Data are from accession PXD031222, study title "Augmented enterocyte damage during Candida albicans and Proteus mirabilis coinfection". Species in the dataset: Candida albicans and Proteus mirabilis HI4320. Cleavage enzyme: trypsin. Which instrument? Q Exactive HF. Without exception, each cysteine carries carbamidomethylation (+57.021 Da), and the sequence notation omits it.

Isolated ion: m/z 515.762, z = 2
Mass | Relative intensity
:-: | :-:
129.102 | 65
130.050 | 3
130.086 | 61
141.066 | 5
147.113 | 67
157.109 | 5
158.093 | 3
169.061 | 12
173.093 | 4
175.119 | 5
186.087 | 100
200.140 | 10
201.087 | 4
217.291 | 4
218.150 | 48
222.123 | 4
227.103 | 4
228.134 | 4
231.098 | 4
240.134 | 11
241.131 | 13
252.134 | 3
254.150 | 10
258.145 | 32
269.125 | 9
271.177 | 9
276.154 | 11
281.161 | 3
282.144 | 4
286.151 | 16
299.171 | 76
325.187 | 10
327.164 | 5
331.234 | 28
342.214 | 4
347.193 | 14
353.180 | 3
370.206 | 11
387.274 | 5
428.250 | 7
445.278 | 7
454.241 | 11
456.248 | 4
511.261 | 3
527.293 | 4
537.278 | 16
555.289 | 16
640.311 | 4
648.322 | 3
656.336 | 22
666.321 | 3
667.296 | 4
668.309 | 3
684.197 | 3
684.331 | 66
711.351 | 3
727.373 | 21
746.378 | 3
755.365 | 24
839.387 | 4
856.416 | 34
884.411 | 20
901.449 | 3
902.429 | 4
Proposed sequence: REPATEAEK (confidence 0.99)
Modifications: none
Formula: C42H71N13O17
Cleavages seen: 7 of 8
From protein: Macrodomain Ori protein (PMI3296, B4F1T7)
Location: 50-58
Residues whose order the peaks leave open: R1-E2
Annotation: 129.102 y1-H2O, 130.086 y1-NH3, 147.113 y1, 173.093 int AT, 201.087 int EA, 227.103 int EP, 231.098 int TE, 258.145 y2-H2O, 269.125 b2-NH3, 276.154 y2, 286.151 b2, 347.193 y3, 454.241 b4, 527.293 a5, 537.278 b5-H2O, 555.289 b5, 648.322 y6, 656.336 a6, 666.321 b6-H2O, 684.331 b6, 727.373 a7, 755.365 b7, 856.416 a8, 884.411 b8